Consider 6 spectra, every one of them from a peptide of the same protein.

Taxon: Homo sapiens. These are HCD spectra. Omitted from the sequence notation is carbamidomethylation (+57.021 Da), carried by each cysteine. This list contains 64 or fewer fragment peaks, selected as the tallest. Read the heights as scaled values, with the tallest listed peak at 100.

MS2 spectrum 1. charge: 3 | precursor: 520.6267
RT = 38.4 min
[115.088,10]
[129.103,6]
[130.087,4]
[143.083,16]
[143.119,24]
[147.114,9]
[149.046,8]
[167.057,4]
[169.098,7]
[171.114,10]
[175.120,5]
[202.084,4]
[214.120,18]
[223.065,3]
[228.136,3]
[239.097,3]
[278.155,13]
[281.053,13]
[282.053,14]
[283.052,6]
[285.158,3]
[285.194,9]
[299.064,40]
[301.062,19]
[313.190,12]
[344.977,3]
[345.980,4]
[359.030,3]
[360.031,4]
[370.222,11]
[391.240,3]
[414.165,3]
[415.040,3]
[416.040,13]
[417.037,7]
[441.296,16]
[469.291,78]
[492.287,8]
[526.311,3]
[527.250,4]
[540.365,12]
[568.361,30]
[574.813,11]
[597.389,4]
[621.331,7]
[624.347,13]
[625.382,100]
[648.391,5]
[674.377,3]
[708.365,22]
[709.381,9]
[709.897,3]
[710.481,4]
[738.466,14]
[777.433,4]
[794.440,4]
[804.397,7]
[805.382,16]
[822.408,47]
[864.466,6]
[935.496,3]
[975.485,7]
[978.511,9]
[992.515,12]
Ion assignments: 115.09 [int AA-CO], 129.10 [y1-H2O+], 130.09 [y1-NH3+], 143.08 [int AA], 143.12 [int AV-CO], 147.11 [y1+], 171.11 [int AV], 202.08 [int NS], 214.12 [int AAA], 228.14 [int IN], 278.16 [y2+], 285.16 [int GIN], 313.19 [int AAAV], 370.22 [b4+], 391.24 [y3+], 441.30 [a5+], 469.29 [b5+], 492.29 [y4+], 540.37 [a6+], 568.36 [b6+], 597.39 [a7+], 621.33 [y5+], 625.38 [b7+], 708.37 [y6+], 738.47 [b8+], 804.40 [y7-H2O+], 805.38 [y7-NH3+], 822.41 [y7+], 935.50 [y8+], 975.49 [y9-NH3+], 992.52 [y9+]
What it could be:
1. RAAAVVGINSETIMK (99%)

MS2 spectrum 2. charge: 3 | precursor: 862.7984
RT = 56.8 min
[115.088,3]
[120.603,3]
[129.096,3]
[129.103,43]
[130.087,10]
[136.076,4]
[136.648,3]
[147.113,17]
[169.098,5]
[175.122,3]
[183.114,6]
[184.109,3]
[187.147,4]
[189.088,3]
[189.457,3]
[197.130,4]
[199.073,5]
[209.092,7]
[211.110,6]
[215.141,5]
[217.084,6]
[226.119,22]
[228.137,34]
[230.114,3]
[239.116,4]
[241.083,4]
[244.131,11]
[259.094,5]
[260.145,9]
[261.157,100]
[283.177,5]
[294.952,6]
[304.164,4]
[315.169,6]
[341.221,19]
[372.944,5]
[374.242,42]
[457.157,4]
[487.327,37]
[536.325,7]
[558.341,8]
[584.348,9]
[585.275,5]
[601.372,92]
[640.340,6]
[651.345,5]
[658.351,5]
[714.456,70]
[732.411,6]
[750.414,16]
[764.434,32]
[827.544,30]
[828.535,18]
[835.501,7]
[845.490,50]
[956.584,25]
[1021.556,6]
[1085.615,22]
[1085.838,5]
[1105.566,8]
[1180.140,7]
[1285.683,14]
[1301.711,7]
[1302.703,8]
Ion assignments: 129.10 [y1-H2O+], 130.09 [y1-NH3+], 147.11 [y1+], 169.10 [int PA], 187.15 [int TI-CO], 189.09 [int SE-CO], 197.13 [int TI-H2O], 199.07 [int SE-H2O], 211.11 [b2-NH3+], 215.14 [int TI], 217.08 [int SE], 228.14 [b2+], 241.08 [int EE-H2O], 244.13 [y2-NH3+], 259.09 [int EE], 260.15 [int MK], 261.16 [y2+], 315.17 [b3+], 341.22 [int LLN], 374.24 [y3+], 487.33 [y4+], 584.35 [y5-NH3+], 601.37 [y5+], 640.34 [b6-H2O+], 651.35 [y11++], 658.35 [b6+], 714.46 [y6+], 827.54 [y7+], 956.58 [y8+], 1021.56 [y18++], 1085.62 [y9+], 1180.14 [y21++], 1285.68 [b12+], 1301.71 [y11+], 1302.70 [y11+ isotope]
What it could be:
1. INSETIMKPASISEEELLNLINK (99%)

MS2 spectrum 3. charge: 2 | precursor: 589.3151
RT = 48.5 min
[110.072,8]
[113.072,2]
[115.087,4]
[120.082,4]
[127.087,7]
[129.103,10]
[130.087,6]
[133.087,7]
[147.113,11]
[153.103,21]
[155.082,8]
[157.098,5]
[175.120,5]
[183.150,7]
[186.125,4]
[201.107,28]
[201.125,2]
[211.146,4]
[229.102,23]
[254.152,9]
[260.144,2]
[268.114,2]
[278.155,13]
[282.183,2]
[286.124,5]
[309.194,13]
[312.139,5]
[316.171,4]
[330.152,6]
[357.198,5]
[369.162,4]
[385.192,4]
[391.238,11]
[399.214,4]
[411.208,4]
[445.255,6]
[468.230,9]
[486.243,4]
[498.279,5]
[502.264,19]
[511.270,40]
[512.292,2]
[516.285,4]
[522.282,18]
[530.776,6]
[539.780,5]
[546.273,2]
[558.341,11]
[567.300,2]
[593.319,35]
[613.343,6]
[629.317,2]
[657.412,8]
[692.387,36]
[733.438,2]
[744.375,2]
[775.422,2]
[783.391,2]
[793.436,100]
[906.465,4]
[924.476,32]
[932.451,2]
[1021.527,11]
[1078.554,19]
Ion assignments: 127.09 [int GP-CO], 129.10 [a2+], 130.09 [y1-NH3+], 147.11 [y1+], 155.08 [int GP], 157.10 [b2+], 201.11 [int PM-CO], 201.13 [int TV], 229.10 [int PM], 254.15 [b3+], 260.14 [y2-H2O+], 278.16 [y2+], 286.12 [int GPM], 312.14 [int PMT-H2O], 316.17 [int AML], 330.15 [int PMT], 357.20 [a4+], 385.19 [b4+], 391.24 [y3+], 468.23 [b5-H2O+], 486.24 [b5+], 502.26 [y9-H2O++], 511.27 [y9++], 522.28 [y4+], 530.78 [y10-H2O++], 539.78 [y10++], 567.30 [b6-H2O+], 593.32 [y5+], 692.39 [y6+], 775.42 [y7-H2O+], 793.44 [y7+], 906.47 [y8-H2O+], 924.48 [y8+], 1021.53 [y9+], 1078.55 [y10+]
What it could be:
1. VGPMTVAMLMK (99%)

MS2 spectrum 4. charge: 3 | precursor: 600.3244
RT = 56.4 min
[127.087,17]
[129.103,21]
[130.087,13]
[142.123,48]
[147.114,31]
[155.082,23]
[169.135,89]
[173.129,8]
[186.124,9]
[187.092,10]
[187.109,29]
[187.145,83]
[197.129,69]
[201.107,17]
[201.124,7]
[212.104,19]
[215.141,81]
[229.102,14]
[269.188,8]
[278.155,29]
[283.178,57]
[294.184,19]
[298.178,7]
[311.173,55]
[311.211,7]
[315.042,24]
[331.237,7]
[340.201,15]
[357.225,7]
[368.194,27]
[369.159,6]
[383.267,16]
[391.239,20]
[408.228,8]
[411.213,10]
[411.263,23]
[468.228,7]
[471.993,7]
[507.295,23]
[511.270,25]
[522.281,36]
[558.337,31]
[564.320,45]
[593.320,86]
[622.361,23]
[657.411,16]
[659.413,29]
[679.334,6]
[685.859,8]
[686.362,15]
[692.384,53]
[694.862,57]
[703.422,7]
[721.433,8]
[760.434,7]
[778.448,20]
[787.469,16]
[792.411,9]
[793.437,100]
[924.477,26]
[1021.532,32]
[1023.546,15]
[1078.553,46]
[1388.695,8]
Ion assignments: 127.09 [int PG-CO], 129.10 [y1-H2O+], 130.09 [y1-NH3+], 147.11 [y1+], 155.08 [int PG], 173.13 [int TV-CO], 187.15 [a2+], 197.13 [b2-H2O+], 201.11 [int PM-CO], 201.12 [int TV], 212.10 [int PGG], 215.14 [b2+], 229.10 [int PM], 278.16 [y2+], 294.18 [b3-H2O+], 298.18 [int TPV], 311.17 [int VPGG], 368.19 [int PGGVG], 383.27 [a4+], 391.24 [y3+], 408.23 [int PVPGG], 411.26 [b4+], 507.30 [int PVPGGV], 511.27 [y9++], 522.28 [y4+], 593.32 [y5+], 622.36 [b7+], 685.86 [y14-H2O++], 692.38 [y6+], 694.86 [y14++], 703.42 [b8-H2O+], 721.43 [b8+], 760.43 [b9-H2O+], 778.45 [b9+], 793.44 [y7+], 924.48 [y8+], 1021.53 [y9+], 1078.55 [y10+]
What it could be:
1. ITPVPGGVGPMTVAMLMK (90%)

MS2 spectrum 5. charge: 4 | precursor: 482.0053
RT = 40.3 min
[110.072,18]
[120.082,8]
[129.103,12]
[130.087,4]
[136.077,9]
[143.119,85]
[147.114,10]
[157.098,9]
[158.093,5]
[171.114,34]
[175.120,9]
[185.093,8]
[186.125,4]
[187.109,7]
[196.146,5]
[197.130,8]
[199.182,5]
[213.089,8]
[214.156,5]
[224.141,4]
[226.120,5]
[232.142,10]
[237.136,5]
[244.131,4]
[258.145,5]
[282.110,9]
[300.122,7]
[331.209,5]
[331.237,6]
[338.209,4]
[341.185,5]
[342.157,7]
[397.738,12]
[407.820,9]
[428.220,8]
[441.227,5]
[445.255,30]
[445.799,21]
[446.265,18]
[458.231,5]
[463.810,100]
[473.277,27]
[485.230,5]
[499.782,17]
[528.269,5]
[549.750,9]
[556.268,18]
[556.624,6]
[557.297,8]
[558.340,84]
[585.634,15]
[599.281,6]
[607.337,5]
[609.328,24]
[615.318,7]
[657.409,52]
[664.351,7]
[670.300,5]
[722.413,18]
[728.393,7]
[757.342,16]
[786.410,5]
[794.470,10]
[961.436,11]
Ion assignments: 110.07 [Imm-H], 120.08 [Imm-F], 129.10 [int VG-CO], 143.12 [a2+], 157.10 [int VG], 158.09 [y1-NH3+], 171.11 [b2+], 175.12 [y1+], 185.09 [int SP], 187.11 [int VS], 213.09 [int PD], 232.14 [y2+], 237.14 [int HV], 244.13 [int DK], 258.15 [b3+], 282.11 [int SPD-H2O], 300.12 [int SPD], 331.21 [y3+], 341.19 [int PDK], 342.16 [int GFH], 397.74 [y7++], 428.22 [int SPDK], 441.23 [int GFHV], 445.26 [y4+], 458.23 [int DKDV], 499.78 [y9++], 556.62 [y15+++], 557.30 [y10++], 558.34 [y5+], 585.63 [y16+++], 657.41 [y6+], 664.35 [y12++], 728.39 [y13++], 794.47 [y7+]
What it could be:
1. AVSPDKDVDGFHVINVGR (99%)

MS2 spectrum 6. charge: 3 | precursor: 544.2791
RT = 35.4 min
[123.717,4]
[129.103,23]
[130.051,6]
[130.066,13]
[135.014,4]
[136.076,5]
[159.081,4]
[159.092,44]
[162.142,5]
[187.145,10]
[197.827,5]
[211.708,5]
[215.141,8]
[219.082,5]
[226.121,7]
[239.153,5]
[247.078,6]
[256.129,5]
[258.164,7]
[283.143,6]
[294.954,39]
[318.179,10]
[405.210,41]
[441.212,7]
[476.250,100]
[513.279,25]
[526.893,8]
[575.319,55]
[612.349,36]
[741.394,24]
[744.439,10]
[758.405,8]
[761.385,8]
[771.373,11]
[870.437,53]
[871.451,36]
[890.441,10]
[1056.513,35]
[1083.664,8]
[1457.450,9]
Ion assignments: 129.10 [y1-H2O+], 159.09 [Imm-W], 239.15 [b2-NH3+], 318.18 [y3+], 405.21 [y4+], 476.25 [y5+], 513.28 [b4+], 575.32 [y6+], 612.35 [b5+], 741.39 [b6+], 870.44 [b7+], 890.44 [y8+], 1056.51 [b8+]
What it could be:
1. VRQEVEEWVASGNK (99%)

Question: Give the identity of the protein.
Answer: Bifunctional methylenetetrahydrofolate dehydrogenase/cyclohydrolase, mitochondrial (MTHFD2, P13995).

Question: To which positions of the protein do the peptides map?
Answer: VRQEVEEWVASGNK (53-66), RAAAVVGINSETIMK (90-104), INSETIMKPASISEEELLNLINK (97-119), AVSPDKDVDGFHVINVGR (147-164), ITPVPGGVGPMTVAMLMK (305-322), VGPMTVAMLMK (312-322).

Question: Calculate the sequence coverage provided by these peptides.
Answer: 80 of 350 amino acid residues (23%).